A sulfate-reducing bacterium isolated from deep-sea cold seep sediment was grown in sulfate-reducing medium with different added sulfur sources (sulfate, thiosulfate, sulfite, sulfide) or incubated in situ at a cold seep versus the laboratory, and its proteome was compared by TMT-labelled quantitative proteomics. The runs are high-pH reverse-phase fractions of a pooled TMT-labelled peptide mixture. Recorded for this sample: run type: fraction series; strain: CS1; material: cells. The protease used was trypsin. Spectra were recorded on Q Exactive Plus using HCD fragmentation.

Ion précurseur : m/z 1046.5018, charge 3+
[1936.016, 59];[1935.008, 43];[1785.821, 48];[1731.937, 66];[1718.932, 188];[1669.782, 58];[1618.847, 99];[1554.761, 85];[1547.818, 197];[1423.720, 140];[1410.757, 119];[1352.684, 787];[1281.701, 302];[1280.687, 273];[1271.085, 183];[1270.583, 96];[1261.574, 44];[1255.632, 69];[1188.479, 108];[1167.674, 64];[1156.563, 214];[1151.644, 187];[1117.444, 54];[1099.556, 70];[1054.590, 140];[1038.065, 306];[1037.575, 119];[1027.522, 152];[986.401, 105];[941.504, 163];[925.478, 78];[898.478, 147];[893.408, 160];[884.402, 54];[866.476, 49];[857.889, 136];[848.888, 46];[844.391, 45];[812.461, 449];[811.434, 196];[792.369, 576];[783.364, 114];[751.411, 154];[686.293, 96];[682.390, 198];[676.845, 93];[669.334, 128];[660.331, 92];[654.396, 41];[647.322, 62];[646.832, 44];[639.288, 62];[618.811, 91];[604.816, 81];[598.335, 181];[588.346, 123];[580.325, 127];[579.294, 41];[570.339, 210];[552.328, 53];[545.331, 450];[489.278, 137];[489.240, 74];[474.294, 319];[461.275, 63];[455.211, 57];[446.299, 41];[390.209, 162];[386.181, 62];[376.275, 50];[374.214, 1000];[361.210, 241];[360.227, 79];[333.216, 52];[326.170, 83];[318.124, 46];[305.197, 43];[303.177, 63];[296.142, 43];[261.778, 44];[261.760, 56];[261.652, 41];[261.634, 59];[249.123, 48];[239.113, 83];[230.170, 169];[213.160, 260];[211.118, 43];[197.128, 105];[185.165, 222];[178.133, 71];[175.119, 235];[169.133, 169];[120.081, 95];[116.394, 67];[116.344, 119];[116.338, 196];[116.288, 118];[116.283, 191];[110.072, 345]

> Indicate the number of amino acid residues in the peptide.
Its length is 27 residues.

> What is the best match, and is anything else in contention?
LVFTHPFEAGHTMDMAPVEEFYVVSQR
Confidence: very high

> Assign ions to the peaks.
y11: 1352.684
b14^2: 792.369
imm H: 110.072
b2: 213.160
y1: 175.119
a2: 185.165
y9: 1156.563
y5-H2O: 570.339
y22^2 iso1: 1271.085
b5: 598.335
internal-PV-CO: 169.133
y3: 390.209
b16^2: 893.408
y6: 751.411
y8: 1027.522
y7: 898.478
y12: 1423.720
y4: 489.278
b15^2: 857.889
b12^2: 669.334
b5-H2O: 580.325
y5: 588.346
b14-H2O^2: 783.364
internal-PV: 197.128
y22^2: 1270.583
imm F: 120.081
y11^2: 676.845
b12-H2O^2: 660.331
b11^2: 618.811
y13: 1554.761
internal-PVE: 326.170
internal-TH: 239.113
b3: 360.227
b10: 1099.556
y10: 1255.632
b4: 461.275
y2: 303.177
internal-PFEAGH: 639.288
internal-FTH: 386.181
y14: 1669.782
internal-PVEE: 455.211
b16-H2O^2: 884.402
b16: 1785.821
internal-FT: 249.123
b15-H2O^2: 848.888
y22-H2O^2: 1261.574
internal-TH-CO: 211.118